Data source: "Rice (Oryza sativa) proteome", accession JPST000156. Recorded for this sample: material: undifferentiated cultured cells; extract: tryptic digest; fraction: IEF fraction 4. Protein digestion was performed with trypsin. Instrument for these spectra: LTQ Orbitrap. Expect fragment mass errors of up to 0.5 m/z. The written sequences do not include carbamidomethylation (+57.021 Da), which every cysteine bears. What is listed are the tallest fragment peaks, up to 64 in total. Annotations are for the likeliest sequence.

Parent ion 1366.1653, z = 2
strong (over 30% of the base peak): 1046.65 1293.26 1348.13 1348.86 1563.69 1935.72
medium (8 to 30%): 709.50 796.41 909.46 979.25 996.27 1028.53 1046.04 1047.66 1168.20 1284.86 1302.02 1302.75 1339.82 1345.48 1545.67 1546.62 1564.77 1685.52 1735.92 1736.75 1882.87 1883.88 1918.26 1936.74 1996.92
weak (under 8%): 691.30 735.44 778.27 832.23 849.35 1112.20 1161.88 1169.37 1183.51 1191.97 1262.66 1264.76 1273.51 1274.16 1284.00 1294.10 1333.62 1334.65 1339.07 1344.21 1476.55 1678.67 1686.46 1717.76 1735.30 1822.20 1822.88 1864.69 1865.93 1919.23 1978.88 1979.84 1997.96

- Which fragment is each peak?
  1563.69: y15+ | 1293.26: b24++ | 1046.65: y10+ | 1935.72: b17+ | 796.41: y8+ | 1936.74: b17+ isotope | 1996.92: y19+ | 1564.77: y15+ isotope | 1735.92: y17+ | 1168.20: b22++ or b10+ | 1882.87: y18+ | 996.27: b8+ | 1685.52: b15+ | 979.25: b8-NH3+ | 709.50: y7+ | 1545.67: y15-H2O+ | 1047.66: y10+ isotope | 1028.53: y10-H2O+ | 1736.75: y17+ isotope | 1345.48: y13-H2O+ | 1883.88: y18+ isotope | 1546.62: y15-H2O+ isotope | 909.46: y9+ | 1717.76: y17-H2O+ | 1822.88: b16+ | 1191.97: y22++ | 1262.66: y12+ | 1997.96: y19+ isotope | 849.35: b7+ | 1476.55: y14+ | 1979.84: y19-NH3+ | 778.27: y8-H2O+ | 1273.51: y23++ | 832.23: b7-NH3+ | 1686.46: b15+ isotope | 691.30: y7-H2O+ | 1112.20: y21++ | 1678.67: y16+ | 735.44: b6+ | 1978.88: y19-H2O+

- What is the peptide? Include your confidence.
  NAYCLLNFGDSITTDHISPAGSIHK
P(correct): 0.99

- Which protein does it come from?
  Putative aconitate hydratase, cytoplasmic (Os08g0191100, Q6YZX6), residues 668 to 692 (other genes whose proteins hold it: 1).